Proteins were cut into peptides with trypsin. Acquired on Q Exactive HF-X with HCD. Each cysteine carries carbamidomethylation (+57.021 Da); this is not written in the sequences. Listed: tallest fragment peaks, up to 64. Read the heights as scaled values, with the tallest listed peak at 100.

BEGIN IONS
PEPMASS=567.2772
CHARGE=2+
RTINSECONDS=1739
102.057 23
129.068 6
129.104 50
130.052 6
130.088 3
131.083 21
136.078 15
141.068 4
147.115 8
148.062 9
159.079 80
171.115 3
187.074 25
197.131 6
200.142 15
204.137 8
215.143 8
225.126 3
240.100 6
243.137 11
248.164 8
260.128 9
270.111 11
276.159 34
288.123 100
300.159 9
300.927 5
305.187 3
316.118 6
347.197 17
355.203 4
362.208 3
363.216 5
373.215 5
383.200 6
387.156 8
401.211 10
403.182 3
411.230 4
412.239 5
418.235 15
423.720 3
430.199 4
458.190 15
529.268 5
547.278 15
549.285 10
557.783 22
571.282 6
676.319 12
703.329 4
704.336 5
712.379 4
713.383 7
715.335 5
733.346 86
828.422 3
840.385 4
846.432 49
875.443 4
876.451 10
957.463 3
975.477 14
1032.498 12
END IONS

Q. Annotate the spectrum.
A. E immonium = 102.06 | y_1-H2O+ = 130.05 | a_2+ = 131.08 | b_2-H2O+ = 141.07 | y_1+ = 148.06 | b_2+ = 159.08 | int LG = 171.12 | int GE = 187.07 | int AK = 200.14 | int EL-CO = 215.14 | int EL-H2O = 225.13 | int EL = 243.14 | a_3+ = 260.13 | b_3-H2O+ = 270.11 | y_2+ = 276.16 | b_3+ = 288.12 | int GEL = 300.16 | int GEE = 316.12 | y_3+ = 347.20 | a_4+ = 373.22 | b_4-H2O+ = 383.20 | int GEEA = 387.16 | b_4+ = 401.21 | y_4+ = 418.24 | y_8++ = 423.72 | y_5-H2O+ = 529.27 | y_5+ = 547.28 | y_6+ = 676.32 | y_7-H2O+ = 715.34 | y_7+ = 733.35 | y_8-H2O+ = 828.42 | b_9-H2O+ = 840.39 | y_8+ = 846.43 | y_9-H2O+ = 957.46 | y_9+ = 975.48 | y_10+ = 1032.50

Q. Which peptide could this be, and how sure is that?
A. {"TGELGEEAAKE": "almost certain, 99%"}

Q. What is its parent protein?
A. Phage major tail protein, TP901-1 family (RAK27_06050, A0AAW9K1I5, Carnobacterium maltaromaticum), residues 164 to 174.

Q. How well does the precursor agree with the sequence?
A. Computed m/z 567.2697, giving +13.3 ppm error.

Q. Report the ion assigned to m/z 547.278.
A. Ion y_5+ is the peak at m/z 547.278: the last 5 residues (EAAKE), charge 1+.